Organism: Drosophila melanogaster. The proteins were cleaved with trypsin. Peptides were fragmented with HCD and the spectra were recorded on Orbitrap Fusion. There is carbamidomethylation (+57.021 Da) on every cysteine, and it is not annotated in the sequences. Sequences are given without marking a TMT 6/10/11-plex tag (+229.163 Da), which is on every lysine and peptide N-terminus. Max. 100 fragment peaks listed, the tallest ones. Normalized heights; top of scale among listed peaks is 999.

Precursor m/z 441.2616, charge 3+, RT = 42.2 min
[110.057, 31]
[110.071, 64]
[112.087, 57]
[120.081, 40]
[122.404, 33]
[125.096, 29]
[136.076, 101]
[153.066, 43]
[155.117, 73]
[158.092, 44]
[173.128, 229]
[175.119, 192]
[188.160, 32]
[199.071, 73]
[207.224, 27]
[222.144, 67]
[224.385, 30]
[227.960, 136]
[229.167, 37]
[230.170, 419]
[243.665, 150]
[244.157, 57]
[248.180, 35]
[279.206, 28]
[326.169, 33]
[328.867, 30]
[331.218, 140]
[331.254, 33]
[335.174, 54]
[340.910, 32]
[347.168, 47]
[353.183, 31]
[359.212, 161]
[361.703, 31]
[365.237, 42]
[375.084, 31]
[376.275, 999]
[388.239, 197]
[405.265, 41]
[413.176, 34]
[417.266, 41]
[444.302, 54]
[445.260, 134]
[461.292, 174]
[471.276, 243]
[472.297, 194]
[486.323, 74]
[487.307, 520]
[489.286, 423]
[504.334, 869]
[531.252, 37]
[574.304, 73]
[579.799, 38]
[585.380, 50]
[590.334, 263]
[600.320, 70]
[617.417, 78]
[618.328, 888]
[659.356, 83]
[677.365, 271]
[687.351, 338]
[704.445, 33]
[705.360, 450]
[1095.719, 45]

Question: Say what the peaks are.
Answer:
whole tag: 230.17
y2-NH3++: 244.16
b1: 331.22
y1: 376.28
b2: 388.24
a3: 461.29
b3-H2O: 471.28
y2-H2O: 486.32
y2-NH3: 487.31
b3: 489.29
y2: 504.33
a4: 590.33
b4-H2O: 600.32
y3: 617.42
b4: 618.33
a5: 677.37
b5-H2O: 687.35
y4: 704.45
b5: 705.36

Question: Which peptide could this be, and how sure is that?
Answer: TGTESLQK (0.99)

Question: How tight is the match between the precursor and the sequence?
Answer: Theoretical m/z = 441.2624, thus error = -1.9 ppm.

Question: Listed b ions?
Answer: b1, b2, b3, b4 and b5.

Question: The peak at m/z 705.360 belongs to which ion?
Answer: The m/z 705.360 peak is b5, meaning the first 5 residues (TGTES), charge 1+.